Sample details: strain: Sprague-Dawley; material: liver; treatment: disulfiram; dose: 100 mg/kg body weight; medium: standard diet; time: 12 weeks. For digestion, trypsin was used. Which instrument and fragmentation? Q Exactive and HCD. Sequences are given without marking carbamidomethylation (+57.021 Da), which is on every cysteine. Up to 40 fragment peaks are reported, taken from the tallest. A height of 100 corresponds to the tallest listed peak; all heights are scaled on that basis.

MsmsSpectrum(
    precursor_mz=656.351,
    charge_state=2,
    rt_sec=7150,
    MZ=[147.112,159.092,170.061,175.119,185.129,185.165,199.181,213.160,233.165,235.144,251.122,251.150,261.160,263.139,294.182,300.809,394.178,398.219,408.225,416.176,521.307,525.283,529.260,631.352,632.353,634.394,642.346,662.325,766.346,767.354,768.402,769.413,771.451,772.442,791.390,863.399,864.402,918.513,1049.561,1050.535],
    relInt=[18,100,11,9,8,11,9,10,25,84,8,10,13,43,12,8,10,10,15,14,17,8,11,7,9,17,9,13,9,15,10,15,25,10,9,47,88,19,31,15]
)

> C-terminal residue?
The residue is lysine (K).

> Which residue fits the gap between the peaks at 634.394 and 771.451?
The gap amounts to 137.057; the matching residue is histidine (H) at residue mass 137.059.

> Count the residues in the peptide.
A total of 10 residues.

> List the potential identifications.
YVMFHLINFK
ID confidence: 0.99

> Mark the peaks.
- y1, 147.112
- a2, 235.144
- b2, 263.139
- y2, 294.182
- b3, 394.178
- FHL internal, 398.219
- y3, 408.225
- MFH internal, 416.176
- y4, 521.307
- y8++, 525.283
- MFHL internal, 529.260
- y5, 634.394
- y6, 771.451
- b6, 791.390
- y7, 918.513
- y8, 1049.561

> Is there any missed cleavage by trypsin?
No missed cleavages.

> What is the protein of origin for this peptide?
Major urinary protein (P02761), residues 119 to 128; the same sequence is also encoded elsewhere (other genes: 5).

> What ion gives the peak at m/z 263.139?
It is b2 at m/z 263.139: the first 2 residues (YV), charge 1+.